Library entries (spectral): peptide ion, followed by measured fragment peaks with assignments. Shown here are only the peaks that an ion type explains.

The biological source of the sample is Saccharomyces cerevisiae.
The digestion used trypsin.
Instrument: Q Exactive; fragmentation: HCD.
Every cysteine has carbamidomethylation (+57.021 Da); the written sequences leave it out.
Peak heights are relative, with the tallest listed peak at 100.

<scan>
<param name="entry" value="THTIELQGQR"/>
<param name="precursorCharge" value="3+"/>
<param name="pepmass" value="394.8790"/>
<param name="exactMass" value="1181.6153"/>
<mz>695.3674 677.3674 582.2893 564.2800 488.2579 471.2321 453.2444 435.2359 360.1996 340.1612 322.1518 286.1495 242.1500 239.1143 215.1402 197.1290 187.1443 186.0880 175.1193 158.0924 110.0718 102.0556 101.0715 86.0972 84.0452</mz>
<abundance>3.3 4.2 25.2 6.9 20.3 22.2 9.4 7.1 43.1 7.0 4.7 3.4 8.5 14.1 4.3 6.4 6.6 6.6 13.3 3.2 12.2 11.8 20.8 100.0 24.5</abundance>
<label>"b6" "b6-H2O" "b5" "b5-H2O" "y4" "y4-NH3" "b4" "b4-H2O" "y3" "b3" "b3-H2O" "y2-NH3" "int(LQ)" "b2" "int(TI)" "int(TI-H2O)" "int(TI-CO)" "int(QG)" "y1" "y1-NH3" "imm(H)" "imm(E)" "imm(Q)" "imm(L/I)" "imm(E-H2O)"</label>
</scan>
Probability: 0.99

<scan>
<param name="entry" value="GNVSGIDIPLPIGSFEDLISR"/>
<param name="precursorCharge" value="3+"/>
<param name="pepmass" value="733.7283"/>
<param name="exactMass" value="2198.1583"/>
<mz>1443.7900 1233.6495 1136.5978 1023.5117 949.5017 879.4597 853.4443 756.3842 739.3617 722.3895 643.3081 625.2975 617.3275 603.3466 528.2770 511.2446 488.3186 375.2365 373.1735 358.1754 286.1417 271.1404 268.1653 262.1506 227.1768 211.1449 201.1243 199.1807 183.1493 175.1187 172.0718</mz>
<abundance>29.3 81.5 18.5 100.0 7.6 21.7 16.6 26.9 19.0 10.1 9.7 7.8 82.6 15.1 7.4 6.6 13.6 9.5 19.0 8.2 6.6 16.3 10.5 13.7 7.4 27.9 8.1 13.2 46.6 14.5 42.1</abundance>
<label>"y13" "y11" "y10" "y9" "b10-NH3" "y7" "b9" "b8" "b8-NH3" "y13^2" "b7" "b7-H2O" "y11^2" "y5" "b6" "b6-NH3" "y4" "y3" "int(SGID)" "b4" "int(GID)" "b3" "int(PIG)" "y2" "int(LI)" "int(IP)" "int(IS)" "int(LI-CO)" "int(IP-CO)" "y1" "b2"</label>
</scan>
Probability: 0.99

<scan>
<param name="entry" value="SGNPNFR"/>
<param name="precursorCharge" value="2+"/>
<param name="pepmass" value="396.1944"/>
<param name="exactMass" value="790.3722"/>
<mz>647.3207 533.2850 322.1862 267.1451 259.1032 175.1191 145.0611 120.0812 117.0662 87.0561 70.0660 60.0454</mz>
<abundance>8.1 100.0 9.7 29.9 7.8 25.9 30.3 72.0 15.1 89.8 38.8 51.8</abundance>
<label>"y5" "y4" "y2" "y4^2" "b3" "y1" "b2" "imm(F)" "a2" "imm(N)" "imm(P)" "a1"</label>
</scan>
Probability: 0.85